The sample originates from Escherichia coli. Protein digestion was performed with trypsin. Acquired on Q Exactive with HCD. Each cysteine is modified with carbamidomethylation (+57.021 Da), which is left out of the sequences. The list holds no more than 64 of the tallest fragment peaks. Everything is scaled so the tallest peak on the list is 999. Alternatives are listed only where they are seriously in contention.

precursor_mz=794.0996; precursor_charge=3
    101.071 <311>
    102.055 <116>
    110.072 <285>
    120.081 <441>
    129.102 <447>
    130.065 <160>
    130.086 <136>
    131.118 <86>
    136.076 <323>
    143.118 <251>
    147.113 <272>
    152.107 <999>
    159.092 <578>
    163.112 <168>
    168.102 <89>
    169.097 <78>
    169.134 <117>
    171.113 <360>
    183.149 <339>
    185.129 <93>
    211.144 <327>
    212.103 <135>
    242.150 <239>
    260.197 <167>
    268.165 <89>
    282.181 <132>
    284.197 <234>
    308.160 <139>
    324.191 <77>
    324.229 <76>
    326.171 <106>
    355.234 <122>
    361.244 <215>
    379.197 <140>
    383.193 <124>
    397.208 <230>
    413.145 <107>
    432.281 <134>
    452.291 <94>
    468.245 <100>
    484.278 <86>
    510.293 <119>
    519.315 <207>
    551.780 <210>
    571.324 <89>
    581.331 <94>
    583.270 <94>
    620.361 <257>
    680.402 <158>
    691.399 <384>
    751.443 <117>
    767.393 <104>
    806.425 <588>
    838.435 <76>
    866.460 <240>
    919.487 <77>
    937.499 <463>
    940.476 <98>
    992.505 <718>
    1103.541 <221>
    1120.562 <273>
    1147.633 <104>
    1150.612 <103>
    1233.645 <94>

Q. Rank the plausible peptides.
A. AVLAEK[Crotonyl]ADAPLIQWDATSATLK (99%)

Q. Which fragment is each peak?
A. immonium Q = 101.07, immonium E = 102.06, y1-H2O = 129.10, y1-NH3 = 130.09, a2 = 143.12, y1 = 147.11, immonium W = 159.09, AP internal = 169.10, b2 = 171.11, PL-CO internal = 183.15, LA internal = 185.13, PL internal = 211.14, IQ internal = 242.15, y2 = 260.20, K[Crotonyl]A internal = 268.17, APL internal = 282.18, b3 = 284.20, EK[Crotonyl]-H2O internal = 308.16, PLI internal = 324.23, EK[Crotonyl] internal = 326.17, b4 = 355.23, y3 = 361.24, AEK[Crotonyl]-H2O internal = 379.20, K[Crotonyl]AD internal = 383.19, AEK[Crotonyl] internal = 397.21, y4 = 432.28, AEK[Crotonyl]A internal = 468.25, b5 = 484.28, LAEK[Crotonyl] internal = 510.29, y5 = 519.32, y10-H2O^2+ = 551.78, y6 = 620.36, b6 = 680.40, y7 = 691.40, y8 = 806.43, b8 = 866.46, b9-H2O = 919.49, b9 = 937.50, y9 = 992.51, y10-NH3 = 1103.54, y10 = 1120.56, b11 = 1147.63, y11 = 1233.65

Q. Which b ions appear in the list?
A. b2, b3, b4, b5, b6, b8, b9 and b11.

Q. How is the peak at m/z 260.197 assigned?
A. The peak at m/z 260.197 comes from y2, that is, the last 2 residues (LK), charge 1+.

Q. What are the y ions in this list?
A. y1, y2, y3, y4, y5, y6, y7, y8, y9, y10 and y11.

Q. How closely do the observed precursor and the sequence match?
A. The error is +3.5 ppm, given a calculated m/z of 794.0968.